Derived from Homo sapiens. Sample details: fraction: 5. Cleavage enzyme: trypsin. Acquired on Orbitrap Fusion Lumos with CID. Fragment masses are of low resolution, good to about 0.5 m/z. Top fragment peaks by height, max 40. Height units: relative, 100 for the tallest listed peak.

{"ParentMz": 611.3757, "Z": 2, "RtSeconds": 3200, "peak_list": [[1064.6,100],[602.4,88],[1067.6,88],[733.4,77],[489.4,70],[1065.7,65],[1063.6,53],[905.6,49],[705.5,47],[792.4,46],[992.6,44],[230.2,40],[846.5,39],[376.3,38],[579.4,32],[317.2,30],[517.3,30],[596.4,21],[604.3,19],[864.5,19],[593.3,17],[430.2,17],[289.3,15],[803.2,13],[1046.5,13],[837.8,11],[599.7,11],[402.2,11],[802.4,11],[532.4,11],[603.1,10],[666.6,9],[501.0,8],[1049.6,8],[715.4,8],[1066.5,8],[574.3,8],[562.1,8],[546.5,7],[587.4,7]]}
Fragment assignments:
- a1, 289.3
- b1, 317.2
- y1, 376.3
- a2, 402.2
- b2, 430.2
- y2 or a3, 489.4
- b3, 517.3
- b4-NH3, 587.4
- parent-H2O 2+, 602.4
- parent-NH3 2+, 603.1
- b4, 604.3
- y4, 705.5
- b5-H2O, 715.4
- b5, 733.4
- y5, 792.4
- b6, 846.5
- y6, 905.6
Best hit: (tmt)-SLSSELK(tmt) (0.99)
Monoisotopic mass: 1220.7382 Da; Precursor mass error: -1.1 ppm; Matched intensity: 50%; Backbone bonds with an ion: 6 of 6; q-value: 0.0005; Observed mass: 1220.737 Da; Order not shown by the fragments: none